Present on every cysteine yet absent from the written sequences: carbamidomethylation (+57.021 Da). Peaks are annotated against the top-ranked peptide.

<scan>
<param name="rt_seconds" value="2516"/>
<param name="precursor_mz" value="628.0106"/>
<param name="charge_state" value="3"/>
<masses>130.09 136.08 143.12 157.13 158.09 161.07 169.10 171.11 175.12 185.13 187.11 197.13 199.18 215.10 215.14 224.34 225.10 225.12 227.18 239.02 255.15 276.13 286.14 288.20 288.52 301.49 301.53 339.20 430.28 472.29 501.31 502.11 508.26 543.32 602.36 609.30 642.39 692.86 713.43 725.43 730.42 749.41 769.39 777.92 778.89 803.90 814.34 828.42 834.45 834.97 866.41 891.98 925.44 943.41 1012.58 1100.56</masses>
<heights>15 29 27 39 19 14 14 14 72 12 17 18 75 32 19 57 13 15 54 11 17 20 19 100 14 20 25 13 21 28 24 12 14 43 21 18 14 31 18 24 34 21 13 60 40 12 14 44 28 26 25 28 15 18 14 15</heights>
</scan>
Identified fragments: y1 +R = 175.12 | y2 +L = 288.20 | y4 +AA = 430.28 | y5 +A = 501.31 | y6 +T = 602.36 | y8 +GA = 730.42 | y12 = 1100.56 | y15++ +GRA = 692.86 | y16++ +L = 749.41 | y17++ +G = 777.92 | y18++ +L = 834.45 | y19++ +D = 891.98 | b2 +VD = 215.10 | y1-NH3 = 158.09 | y9-NH3 = 828.42 | y17-NH3++ = 769.39 | a2 = 187.11 | DLG internal = 286.14
Peptide call: VDLGLGRAPGTDGATAAALR (confidence 99%)
Modifications: none; Formula: C79H136N26O27; Bonds covered: 12 of 19; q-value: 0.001; Organism: Streptomyces peucetius; Precursor neutral mass: 1881.010 Da

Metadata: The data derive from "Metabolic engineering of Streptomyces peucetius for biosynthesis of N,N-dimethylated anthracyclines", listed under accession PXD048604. The sample was taken from Streptomyces peucetius subsp. caesius. Proteolysis: trypsin. Tandem mass spectra were obtained on Q Exactive HF by means of HCD fragmentation.